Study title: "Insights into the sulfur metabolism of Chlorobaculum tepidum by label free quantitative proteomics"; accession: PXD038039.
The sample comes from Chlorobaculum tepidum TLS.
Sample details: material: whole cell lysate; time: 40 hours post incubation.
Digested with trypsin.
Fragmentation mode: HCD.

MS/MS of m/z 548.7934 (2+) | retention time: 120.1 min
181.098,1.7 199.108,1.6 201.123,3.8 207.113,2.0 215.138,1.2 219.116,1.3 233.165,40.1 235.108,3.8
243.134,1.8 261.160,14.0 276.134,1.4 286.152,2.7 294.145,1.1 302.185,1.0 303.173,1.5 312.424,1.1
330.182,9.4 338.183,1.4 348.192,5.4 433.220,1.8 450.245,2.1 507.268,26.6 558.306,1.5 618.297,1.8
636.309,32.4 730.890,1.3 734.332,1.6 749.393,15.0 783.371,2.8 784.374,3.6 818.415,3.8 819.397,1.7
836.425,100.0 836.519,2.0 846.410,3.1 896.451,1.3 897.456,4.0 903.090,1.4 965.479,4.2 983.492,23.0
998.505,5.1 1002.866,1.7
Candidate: IFSIEGFQR (99%)
Calculated mass: 1095.5713 Da; Share of listed intensity explained: 88%; Bond coverage: 6 of 8; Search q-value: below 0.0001; Protein: Alcohol dehydrogenase, iron-containing (CT1152, Q8KDA2); Position in protein: 212-220
Peaks accounted for: 201.12 = internal SI, 207.11 = internal FS-CO, 215.14 = internal IE-CO, 233.17 = a2, 235.11 = internal FS, 243.13 = internal IE, 261.16 = b2, 276.13 = internal FQ, 286.15 = y2-NH3, 330.18 = b3-H2O, 348.19 = b3, 433.22 = y3-NH3, 450.25 = y3, 507.27 = y4, 618.30 = y5-H2O, 636.31 = y5, 749.39 = y6, 818.42 = y7-H2O, 819.40 = y7-NH3, 836.43 = y7, 965.48 = y8-H2O, 983.49 = y8